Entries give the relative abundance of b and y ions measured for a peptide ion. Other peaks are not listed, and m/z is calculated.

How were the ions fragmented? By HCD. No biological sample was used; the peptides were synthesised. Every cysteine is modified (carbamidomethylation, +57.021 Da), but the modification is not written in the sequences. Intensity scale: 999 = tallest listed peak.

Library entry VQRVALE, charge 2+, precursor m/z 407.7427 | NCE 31
m/z:148.060 relInt:559 annotation:y1
m/z:228.134 relInt:60 annotation:b2
m/z:242.156 relInt:30 annotation:b4^2
m/z:261.145 relInt:150 annotation:y2
m/z:277.674 relInt:40 annotation:b5^2
m/z:294.179 relInt:30 annotation:y5^2
m/z:384.235 relInt:250 annotation:b3
m/z:431.250 relInt:20 annotation:y4
m/z:483.304 relInt:140 annotation:b4
m/z:554.341 relInt:999 annotation:b5
m/z:587.351 relInt:300 annotation:y5
m/z:667.425 relInt:330 annotation:b6
m/z:715.410 relInt:490 annotation:y6

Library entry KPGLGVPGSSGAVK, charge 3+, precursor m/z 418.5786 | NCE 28
m/z:147.113 relInt:60 annotation:y1
m/z:226.155 relInt:20 annotation:b2
m/z:246.181 relInt:20 annotation:y2
m/z:283.176 relInt:20 annotation:b3
m/z:351.693 relInt:999 annotation:y8^2
m/z:374.240 relInt:30 annotation:y4
m/z:396.261 relInt:90 annotation:b4
m/z:453.282 relInt:260 annotation:b5
m/z:461.272 relInt:40 annotation:y5
m/z:548.304 relInt:80 annotation:y6
m/z:552.350 relInt:440 annotation:b6
m/z:605.325 relInt:260 annotation:y7
m/z:702.378 relInt:180 annotation:y8
m/z:706.425 relInt:10 annotation:b8

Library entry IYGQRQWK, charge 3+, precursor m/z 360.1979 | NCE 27
m/z:147.113 relInt:100 annotation:y1
m/z:333.192 relInt:40 annotation:y2
m/z:373.209 relInt:30 annotation:y5^2
m/z:401.720 relInt:529 annotation:y6^2
m/z:461.251 relInt:10 annotation:y3
m/z:483.251 relInt:999 annotation:y7^2
m/z:617.352 relInt:30 annotation:y4
m/z:745.410 relInt:20 annotation:y5
m/z:802.432 relInt:70 annotation:y6

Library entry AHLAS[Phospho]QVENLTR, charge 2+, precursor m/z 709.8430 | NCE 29
m/z:175.119 relInt:90 annotation:y1
m/z:209.103 relInt:999 annotation:b2
m/z:276.167 relInt:50 annotation:y2
m/z:322.187 relInt:629 annotation:b3
m/z:389.251 relInt:40 annotation:y3
m/z:393.224 relInt:180 annotation:b4
m/z:503.294 relInt:110 annotation:y4
m/z:632.336 relInt:240 annotation:y5
m/z:674.324 relInt:160 annotation:y11^2
m/z:731.405 relInt:100 annotation:y6
m/z:787.350 relInt:50 annotation:b7
m/z:859.463 relInt:120 annotation:y7
m/z:916.392 relInt:40 annotation:b8
m/z:1026.462 relInt:160 annotation:y8
m/z:1030.435 relInt:20 annotation:b9
m/z:1097.499 relInt:130 annotation:y9
m/z:1143.519 relInt:30 annotation:b10
m/z:1210.583 relInt:250 annotation:y10

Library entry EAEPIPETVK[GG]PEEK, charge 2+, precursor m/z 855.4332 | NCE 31
m/z:147.113 relInt:10 annotation:y1
m/z:201.087 relInt:100 annotation:b2
m/z:276.155 relInt:40 annotation:y2
m/z:330.130 relInt:90 annotation:b3
m/z:427.182 relInt:40 annotation:b4
m/z:502.251 relInt:290 annotation:y4
m/z:540.266 relInt:80 annotation:b5
m/z:585.804 relInt:579 annotation:y9^2
m/z:642.346 relInt:20 annotation:y10^2
m/z:690.872 relInt:50 annotation:y11^2
m/z:744.389 relInt:160 annotation:y5
m/z:843.457 relInt:60 annotation:y6
m/z:944.505 relInt:130 annotation:y7
m/z:1073.547 relInt:40 annotation:y8
m/z:1170.600 relInt:999 annotation:y9
m/z:1208.616 relInt:10 annotation:b10
m/z:1283.684 relInt:30 annotation:y10
m/z:1380.737 relInt:120 annotation:y11

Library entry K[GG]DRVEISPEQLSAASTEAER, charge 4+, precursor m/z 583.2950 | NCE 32
m/z:175.119 relInt:170 annotation:y1
m/z:303.148 relInt:30 annotation:y5^2
m/z:304.162 relInt:40 annotation:y2
m/z:346.664 relInt:20 annotation:y6^2
m/z:358.172 relInt:30 annotation:b2
m/z:371.696 relInt:40 annotation:b5^2
m/z:375.199 relInt:220 annotation:y3
m/z:390.203 relInt:70 annotation:b9^3
m/z:428.238 relInt:70 annotation:b6^2
m/z:432.890 relInt:80 annotation:b10^3
m/z:470.584 relInt:20 annotation:b11^3
m/z:471.754 relInt:370 annotation:b7^2
m/z:499.595 relInt:80 annotation:b12^3
m/z:504.241 relInt:270 annotation:y4
m/z:514.273 relInt:20 annotation:b3
m/z:520.280 relInt:200 annotation:b8^2
m/z:584.801 relInt:619 annotation:b9^2
m/z:605.289 relInt:440 annotation:y5
m/z:613.342 relInt:40 annotation:b4
m/z:648.831 relInt:919 annotation:b10^2
m/z:692.321 relInt:999 annotation:y6
m/z:705.373 relInt:200 annotation:b11^2
m/z:742.384 relInt:180 annotation:b5
m/z:748.889 relInt:70 annotation:b12^2
m/z:763.358 relInt:819 annotation:y7
m/z:784.407 relInt:80 annotation:b13^2
m/z:834.395 relInt:529 annotation:y8
m/z:855.468 relInt:300 annotation:b6
m/z:921.427 relInt:609 annotation:y9
m/z:942.500 relInt:719 annotation:b7
m/z:1034.511 relInt:110 annotation:y10
m/z:1168.596 relInt:160 annotation:b9
m/z:1296.654 relInt:40 annotation:b10

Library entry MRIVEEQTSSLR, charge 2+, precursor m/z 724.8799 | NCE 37
m/z:175.119 relInt:999 annotation:y1
m/z:288.149 relInt:468 annotation:b2
m/z:288.203 relInt:104 annotation:y2
m/z:462.267 relInt:83 annotation:y4
m/z:500.301 relInt:104 annotation:b4
m/z:563.315 relInt:83 annotation:y5
m/z:629.344 relInt:291 annotation:b5
m/z:691.373 relInt:291 annotation:y6
m/z:758.387 relInt:354 annotation:b6
m/z:820.416 relInt:354 annotation:y7
m/z:886.445 relInt:219 annotation:b7
m/z:949.458 relInt:479 annotation:y8
m/z:1048.527 relInt:510 annotation:y9
m/z:1161.611 relInt:614 annotation:y10

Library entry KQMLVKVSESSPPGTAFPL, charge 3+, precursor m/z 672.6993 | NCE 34
m/z:132.102 relInt:20 annotation:y1
m/z:229.155 relInt:999 annotation:y2
m/z:257.161 relInt:10 annotation:b2
m/z:376.223 relInt:40 annotation:y3
m/z:388.201 relInt:20 annotation:b3
m/z:501.285 relInt:20 annotation:b4
m/z:600.354 relInt:50 annotation:b5
m/z:609.332 relInt:20 annotation:b11^2
m/z:657.858 relInt:10 annotation:b12^2
m/z:785.419 relInt:20 annotation:b15^2
m/z:820.937 relInt:40 annotation:b16^2
m/z:827.517 relInt:20 annotation:b7
m/z:894.472 relInt:10 annotation:b17^2
m/z:1217.656 relInt:30 annotation:b11

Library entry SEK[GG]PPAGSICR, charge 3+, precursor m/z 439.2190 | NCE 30
m/z:175.119 relInt:110 annotation:y1
m/z:217.082 relInt:160 annotation:b2
m/z:224.620 relInt:30 annotation:y3^2
m/z:230.114 relInt:20 annotation:b3^2
m/z:268.136 relInt:20 annotation:y4^2
m/z:278.640 relInt:110 annotation:b4^2
m/z:296.647 relInt:10 annotation:y5^2
m/z:327.166 relInt:50 annotation:b5^2
m/z:335.150 relInt:250 annotation:y2
m/z:362.685 relInt:10 annotation:b6^2
m/z:380.692 relInt:140 annotation:y7^2
m/z:429.219 relInt:340 annotation:y8^2
m/z:448.234 relInt:180 annotation:y3
m/z:459.220 relInt:240 annotation:b3
m/z:535.266 relInt:190 annotation:y4
m/z:550.287 relInt:90 annotation:y9^2
m/z:556.273 relInt:160 annotation:b4
m/z:592.287 relInt:999 annotation:y5
m/z:663.324 relInt:410 annotation:y6
m/z:724.362 relInt:20 annotation:b6
m/z:760.377 relInt:330 annotation:y7
m/z:781.384 relInt:20 annotation:b7
m/z:857.430 relInt:80 annotation:y8
m/z:868.416 relInt:10 annotation:b8